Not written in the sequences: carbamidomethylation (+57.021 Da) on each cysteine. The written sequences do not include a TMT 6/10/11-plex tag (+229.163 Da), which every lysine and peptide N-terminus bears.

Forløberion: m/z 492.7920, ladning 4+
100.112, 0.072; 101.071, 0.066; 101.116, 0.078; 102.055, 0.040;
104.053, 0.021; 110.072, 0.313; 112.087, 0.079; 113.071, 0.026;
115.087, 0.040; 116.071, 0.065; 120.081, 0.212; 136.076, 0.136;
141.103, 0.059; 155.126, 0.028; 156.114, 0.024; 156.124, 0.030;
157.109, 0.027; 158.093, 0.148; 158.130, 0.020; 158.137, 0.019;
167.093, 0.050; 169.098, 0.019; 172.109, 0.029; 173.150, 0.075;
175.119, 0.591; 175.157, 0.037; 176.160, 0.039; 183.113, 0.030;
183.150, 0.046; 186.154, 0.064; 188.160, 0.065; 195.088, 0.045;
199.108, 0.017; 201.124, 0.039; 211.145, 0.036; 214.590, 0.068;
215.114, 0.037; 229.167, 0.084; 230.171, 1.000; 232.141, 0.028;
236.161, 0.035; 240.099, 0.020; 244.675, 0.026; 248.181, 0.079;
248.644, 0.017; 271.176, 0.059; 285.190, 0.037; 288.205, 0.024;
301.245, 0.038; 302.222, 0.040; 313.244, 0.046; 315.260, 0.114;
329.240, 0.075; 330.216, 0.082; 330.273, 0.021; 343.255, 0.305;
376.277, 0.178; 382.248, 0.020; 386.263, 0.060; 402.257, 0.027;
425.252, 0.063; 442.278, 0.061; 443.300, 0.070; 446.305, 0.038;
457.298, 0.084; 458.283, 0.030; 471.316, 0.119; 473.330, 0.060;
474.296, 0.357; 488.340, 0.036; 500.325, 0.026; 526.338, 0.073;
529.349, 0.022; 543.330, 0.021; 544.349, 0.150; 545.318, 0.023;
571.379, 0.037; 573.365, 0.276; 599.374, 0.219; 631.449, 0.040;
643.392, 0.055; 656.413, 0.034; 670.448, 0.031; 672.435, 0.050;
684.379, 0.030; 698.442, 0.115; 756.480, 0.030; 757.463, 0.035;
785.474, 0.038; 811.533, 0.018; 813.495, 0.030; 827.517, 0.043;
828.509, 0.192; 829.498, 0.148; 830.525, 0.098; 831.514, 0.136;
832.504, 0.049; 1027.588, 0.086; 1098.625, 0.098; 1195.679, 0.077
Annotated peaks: 104.053 (immonium M), 110.072 (immonium H), 112.087 (immonium R-NH3), 157.109 (y1-H2O), 158.093 (y1-NH3), 175.119 (y1), 230.171 (tag ion), 315.260 (a1), 343.255 (b1), 446.305 (a2), 474.296 (b2), 573.365 (b3), 631.449 (y3), 672.435 (b4), 1027.588 (y7), 1098.625 (y8), 1195.679 (y9)
Peptide: LMVVTPAGHSDVKR (0.99)
PTMs: only the fixed ones
Elemental formula: C81[13C]8H152N22[15N]2O23S
Monoisotopic mass: 1967.1392 Da
Mass error: -0.2 ppm
Intensity explained: 43%
Cleavages seen: 9 of 13
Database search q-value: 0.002
Source protein: General transcription factor IIH subunit 4 (GTF2H4, Q92759)
Species: Homo sapiens
Observed mass: 1967.139 Da
Residues the ladder does not order: G8-D11, V12-K13

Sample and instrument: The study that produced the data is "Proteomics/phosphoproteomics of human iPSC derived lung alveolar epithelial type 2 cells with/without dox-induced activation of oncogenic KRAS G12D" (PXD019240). Sample origin: Homo sapiens. Experimental condition: strain: iPSC line with NKX2-1 GFP and SFTPC tdTomato reporters; material: iPSC-derived alveolar epithelial type 2 cells; genotype: doxycycline-inducible KRAS G12D in AAVS1; extract: whole proteome; tmt mix: doxycycline vs vehicle. The digestion used trypsin. Source instrument: Q Exactive HF-X. Note that fragments of known charge are reported as if singly charged.